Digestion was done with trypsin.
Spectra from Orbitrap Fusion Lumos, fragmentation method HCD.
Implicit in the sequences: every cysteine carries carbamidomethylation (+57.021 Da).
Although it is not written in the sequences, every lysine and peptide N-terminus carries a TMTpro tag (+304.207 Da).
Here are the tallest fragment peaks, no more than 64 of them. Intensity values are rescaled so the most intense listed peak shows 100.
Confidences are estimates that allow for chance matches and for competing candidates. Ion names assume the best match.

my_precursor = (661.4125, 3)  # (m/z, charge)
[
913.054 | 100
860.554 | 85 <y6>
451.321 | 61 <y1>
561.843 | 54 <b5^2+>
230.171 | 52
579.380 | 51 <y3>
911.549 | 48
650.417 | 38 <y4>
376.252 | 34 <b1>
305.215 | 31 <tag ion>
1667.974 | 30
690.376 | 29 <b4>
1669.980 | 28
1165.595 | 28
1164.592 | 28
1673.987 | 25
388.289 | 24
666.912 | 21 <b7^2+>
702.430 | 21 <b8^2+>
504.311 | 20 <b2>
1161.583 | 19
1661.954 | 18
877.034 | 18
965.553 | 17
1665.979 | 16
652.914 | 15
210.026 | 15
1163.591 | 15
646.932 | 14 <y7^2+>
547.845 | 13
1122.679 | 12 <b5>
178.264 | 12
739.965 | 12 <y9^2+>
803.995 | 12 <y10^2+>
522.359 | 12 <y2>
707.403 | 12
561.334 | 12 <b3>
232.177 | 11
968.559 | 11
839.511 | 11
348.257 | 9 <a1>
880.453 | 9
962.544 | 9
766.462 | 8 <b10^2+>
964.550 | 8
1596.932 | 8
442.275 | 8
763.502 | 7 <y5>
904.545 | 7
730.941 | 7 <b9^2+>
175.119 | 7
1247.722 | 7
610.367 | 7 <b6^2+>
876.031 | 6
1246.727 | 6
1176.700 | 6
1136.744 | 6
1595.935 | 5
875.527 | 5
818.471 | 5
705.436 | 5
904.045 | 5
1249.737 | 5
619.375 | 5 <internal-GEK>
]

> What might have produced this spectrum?
AQGEKPLAGAK (very high, 99%)

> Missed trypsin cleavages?
No site was missed.

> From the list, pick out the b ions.
b1, b2, b3, b4, b5, b6, b7, b8, b9 and b10.